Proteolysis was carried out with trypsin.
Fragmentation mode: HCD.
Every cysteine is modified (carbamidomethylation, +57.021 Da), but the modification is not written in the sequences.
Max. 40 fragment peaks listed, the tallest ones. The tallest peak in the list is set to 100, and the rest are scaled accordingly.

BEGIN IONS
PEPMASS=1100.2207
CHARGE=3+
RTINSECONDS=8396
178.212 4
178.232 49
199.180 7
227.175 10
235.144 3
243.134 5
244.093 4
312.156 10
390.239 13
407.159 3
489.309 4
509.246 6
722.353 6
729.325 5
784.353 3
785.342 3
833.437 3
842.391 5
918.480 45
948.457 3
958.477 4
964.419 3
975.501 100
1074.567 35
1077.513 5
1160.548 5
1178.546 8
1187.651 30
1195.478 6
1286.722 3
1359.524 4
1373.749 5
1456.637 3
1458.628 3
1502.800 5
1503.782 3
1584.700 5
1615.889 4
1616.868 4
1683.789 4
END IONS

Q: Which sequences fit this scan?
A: LIYVGSAEDETYDQVLESVLVGPVNVGNYR
P(correct): 99%
Next best: n/a

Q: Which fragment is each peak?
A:
- y(4), 509.246
- y(6), 722.353
- y(8), 918.480
- y(9), 975.501
- y(10), 1074.567
- y(11), 1187.651
- y(12), 1286.722
- y(13), 1373.749
- y(14), 1502.800
- y(15), 1615.889
- b(2), 227.175
- b(3), 390.239
- b(4), 489.309
- b(8), 833.437
- b(9), 948.457
- b(10), 1077.513
- b(11), 1178.546
- b(13), 1456.637
- b(14), 1584.700
- b(15), 1683.789
- y(9)-NH3, 958.477
- b(11)-H2O, 1160.548
- a(2), 199.180
- internal-LE, 243.134
- internal-DQ, 244.093
- internal-YDQ, 407.159

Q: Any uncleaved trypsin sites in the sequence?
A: Count: 0.

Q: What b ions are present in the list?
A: b2, b3, b4, b8, b9, b10, b11, b13, b14 and b15.